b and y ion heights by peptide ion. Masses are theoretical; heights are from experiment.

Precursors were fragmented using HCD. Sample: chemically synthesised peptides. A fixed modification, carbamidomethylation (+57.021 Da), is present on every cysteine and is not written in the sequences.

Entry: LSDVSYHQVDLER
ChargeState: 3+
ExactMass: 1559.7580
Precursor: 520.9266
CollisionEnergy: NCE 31
msms:
  175.119: 12  # y1
  201.123: 17  # b2
  304.162: 3  # y2
  316.150: 9  # b3
  417.246: 23  # y3
  448.733: 39  # y7^2+
  515.254: 2  # b9^2+
  530.265: 12  # y8^2+
  532.273: 14  # y4
  573.781: 37  # y9^2+
  623.315: 34  # y10^2+
  631.341: 23  # y5
  680.828: 52  # y11^2+
  724.344: 100  # y12^2+
  759.400: 40  # y6
  896.458: 39  # y7
  1059.522: 9  # y8
  1146.554: 14  # y9

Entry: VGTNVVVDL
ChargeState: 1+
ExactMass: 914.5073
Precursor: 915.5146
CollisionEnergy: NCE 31
msms:
  157.097: 2  # b2
  247.129: 3  # y2
  258.145: 4  # b3
  346.197: 3  # y3
  372.188: 74  # b4
  445.266: 2  # y4
  471.256: 100  # b5
  570.325: 65  # b6
  669.393: 13  # b7
  784.420: 6  # b8

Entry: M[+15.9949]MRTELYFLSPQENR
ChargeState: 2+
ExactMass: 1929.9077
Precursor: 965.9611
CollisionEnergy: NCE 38
msms:
  175.119: 72  # y1
  279.083: 11  # b2
  289.162: 100  # y2
  418.204: 15  # y3
  643.316: 55  # y5
  730.348: 57  # y6
  826.923: 15  # y13^2+
  843.432: 42  # y7
  941.422: 8  # b7
  990.500: 63  # y8
  1153.564: 58  # y9
  1266.648: 49  # y10
  1395.690: 25  # y11
  1496.738: 29  # y12

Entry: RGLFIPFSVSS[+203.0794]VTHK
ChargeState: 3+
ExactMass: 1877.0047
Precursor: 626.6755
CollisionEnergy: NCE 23
msms:
  147.113: 3  # y1
  284.172: 10  # y2
  342.713: 34  # b6^2+
  385.219: 4  # y3
  416.247: 3  # b7^2+
  431.219: 3  # y6^2+
  459.763: 11  # b8^2+
  474.282: 18  # b4
  484.288: 4  # y4
  524.269: 5  # y8^2+
  552.814: 11  # b10^2+
  587.366: 100  # b5
  646.330: 25  # y10^2+
  774.399: 30  # y5
  831.488: 19  # b7
  861.431: 42  # y6
  918.520: 17  # b8
  960.500: 12  # y7
  1017.588: 4  # b9
  1047.532: 22  # y8

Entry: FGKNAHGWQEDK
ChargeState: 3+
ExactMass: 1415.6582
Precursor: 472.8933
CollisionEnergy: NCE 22
msms:
  147.113: 15  # y1
  205.097: 7  # b2
  262.140: 37  # y2
  328.169: 49  # b6^2+
  356.680: 10  # b7^2+
  381.674: 2  # y6^2+
  391.182: 2  # y3
  449.720: 7  # b8^2+
  450.204: 7  # y7^2+
  485.723: 2  # y8^2+
  513.749: 9  # b9^2+
  518.272: 2  # b5
  519.241: 8  # y4
  542.744: 14  # y9^2+
  578.270: 65  # b10^2+
  606.791: 25  # y10^2+
  635.302: 90  # y11^2+
  635.784: 100  # b11^2+
  655.331: 6  # b6
  705.320: 9  # y5
  712.353: 2  # b7
  762.342: 46  # y6
  898.432: 1  # b8
  899.401: 2  # y7